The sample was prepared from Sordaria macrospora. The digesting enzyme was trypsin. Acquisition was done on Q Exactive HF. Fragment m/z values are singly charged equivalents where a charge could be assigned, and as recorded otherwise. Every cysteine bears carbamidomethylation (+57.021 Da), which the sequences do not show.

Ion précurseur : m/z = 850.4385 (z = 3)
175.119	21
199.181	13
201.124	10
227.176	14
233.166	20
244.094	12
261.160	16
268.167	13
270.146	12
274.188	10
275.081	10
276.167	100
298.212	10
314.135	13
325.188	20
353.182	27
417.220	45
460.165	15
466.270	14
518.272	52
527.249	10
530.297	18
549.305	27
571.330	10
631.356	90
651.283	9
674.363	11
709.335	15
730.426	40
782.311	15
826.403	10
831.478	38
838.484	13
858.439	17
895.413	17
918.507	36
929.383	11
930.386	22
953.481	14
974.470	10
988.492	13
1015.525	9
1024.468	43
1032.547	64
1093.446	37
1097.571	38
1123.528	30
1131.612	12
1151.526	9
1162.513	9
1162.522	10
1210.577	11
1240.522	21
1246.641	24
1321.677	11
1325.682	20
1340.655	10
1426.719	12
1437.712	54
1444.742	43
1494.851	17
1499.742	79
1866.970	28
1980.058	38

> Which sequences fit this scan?
- FLTSVVALCNPTDVNSTVLTGNAR	secure, 99%

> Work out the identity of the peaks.
175.119 is y1; 417.220 is y4; 518.272 is y5; 631.356 is y6; 730.426 is y7; 831.478 is y8; 918.507 is y9; 1032.547 is y10; 1131.612 is y11; 1246.641 is y12; 1444.742 is y14; 261.160 is b2; 1015.525 is y10-NH3; 1426.719 is y14-H2O; 530.297 is b5-H2O; 1499.742 is b14-H2O; 233.166 is a2; 201.124 is int. TV; 275.081 is int. CN; 314.135 is int. PTD; 527.249 is int. PTDVN

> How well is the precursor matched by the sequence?
The calculated m/z equals 850.4391; accordingly, the error equals -0.7 ppm.

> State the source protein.
Pentafunctional AROM polypeptide (SMACR_02366, A0A8S8ZL03), residues 491 to 514.

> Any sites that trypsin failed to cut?
None present.